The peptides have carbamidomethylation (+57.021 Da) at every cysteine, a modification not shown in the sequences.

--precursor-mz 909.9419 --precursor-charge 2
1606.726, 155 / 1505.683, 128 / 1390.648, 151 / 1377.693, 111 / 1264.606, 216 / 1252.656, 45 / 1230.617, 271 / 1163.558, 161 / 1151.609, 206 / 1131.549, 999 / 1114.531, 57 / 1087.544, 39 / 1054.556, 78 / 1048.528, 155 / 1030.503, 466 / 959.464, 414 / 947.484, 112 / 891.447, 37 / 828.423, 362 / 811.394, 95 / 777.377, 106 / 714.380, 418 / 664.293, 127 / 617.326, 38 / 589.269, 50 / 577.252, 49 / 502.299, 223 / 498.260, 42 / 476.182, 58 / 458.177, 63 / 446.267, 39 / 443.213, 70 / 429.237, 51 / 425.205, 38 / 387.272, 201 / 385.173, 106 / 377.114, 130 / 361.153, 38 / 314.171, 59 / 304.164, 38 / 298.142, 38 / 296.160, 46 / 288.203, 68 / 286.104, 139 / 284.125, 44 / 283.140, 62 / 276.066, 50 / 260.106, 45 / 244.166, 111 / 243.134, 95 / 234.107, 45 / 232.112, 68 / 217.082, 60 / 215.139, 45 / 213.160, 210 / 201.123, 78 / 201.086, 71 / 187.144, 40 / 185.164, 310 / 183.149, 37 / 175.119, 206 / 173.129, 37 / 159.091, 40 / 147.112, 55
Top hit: LVTDCVTAMNPDDVLR (0.99)
Modified residues: only the fixed ones
Calculated mass: 1817.8652 Da
Precursor error: +2.2 ppm
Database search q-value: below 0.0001
Source protein: 3'(2'),5'-bisphosphate nucleotidase 1 (BPNT1, A0A6J2EJV0)
Position in protein: 202-217
Protein's organism: Zalophus californianus
Precursor neutral mass: 1817.869 Da
Labelled peaks:
1606.726, 155 y14 / 1505.683, 128 y13 / 1390.648, 151 y12 / 1377.693, 111 unassigned / 1264.606, 216 unassigned / 1252.656, 45 unassigned / 1230.617, 271 y11 / 1163.558, 161 unassigned / 1151.609, 206 unassigned / 1131.549, 999 y10 / 1114.531, 57 y10-NH3 / 1087.544, 39 unassigned / 1054.556, 78 unassigned / 1048.528, 155 unassigned / 1030.503, 466 y9 / 959.464, 414 y8 / 947.484, 112 unassigned / 891.447, 37 unassigned / 828.423, 362 y7 / 811.394, 95 y7-NH3 / 777.377, 106 unassigned / 714.380, 418 y6 / 664.293, 127 unassigned / 617.326, 38 y5 / 589.269, 50 b5 / 577.252, 49 unassigned / 502.299, 223 y4 / 498.260, 42 unassigned / 476.182, 58 int(VTDC) / 458.177, 63 unassigned / 446.267, 39 unassigned / 443.213, 70 unassigned / 429.237, 51 b4 / 425.205, 38 unassigned / 387.272, 201 y3 / 385.173, 106 unassigned / 377.114, 130 int(TDC) / 361.153, 38 int(CVT) / 314.171, 59 unassigned / 304.164, 38 unassigned / 298.142, 38 unassigned / 296.160, 46 unassigned / 288.203, 68 y2 / 286.104, 139 unassigned / 284.125, 44 unassigned / 283.140, 62 unassigned / 276.066, 50 int(DC) / 260.106, 45 int(CV) / 244.166, 111 unassigned / 243.134, 95 unassigned / 234.107, 45 unassigned / 232.112, 68 int(CV-CO) / 217.082, 60 int(TD) / 215.139, 45 unassigned / 213.160, 210 b2 / 201.123, 78 int(VT) / 201.086, 71 unassigned / 187.144, 40 unassigned / 185.164, 310 a2 / 183.149, 37 unassigned / 175.119, 206 y1 / 173.129, 37 int(VT-CO) / 159.091, 40 unassigned / 147.112, 55 unassigned
Probably mixed in: EALELTDTGLLSGSEER [z=2] - b2 201.086, y2 304.164, b3 314.171, b4 443.213, y6 664.293, y7 777.377, y9 947.484, y10 1048.528, y11 1163.558, y12 1264.606, y13 1377.693

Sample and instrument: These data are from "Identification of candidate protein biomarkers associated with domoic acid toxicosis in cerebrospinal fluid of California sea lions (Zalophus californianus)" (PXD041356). The sample was prepared from Zalophus californianus. Experimental condition: material: cerebrospinal fluid; setting: stranded animals in rehabilitation, collected post-mortem. Cleaved with trypsin. Spectra from Orbitrap Fusion Lumos.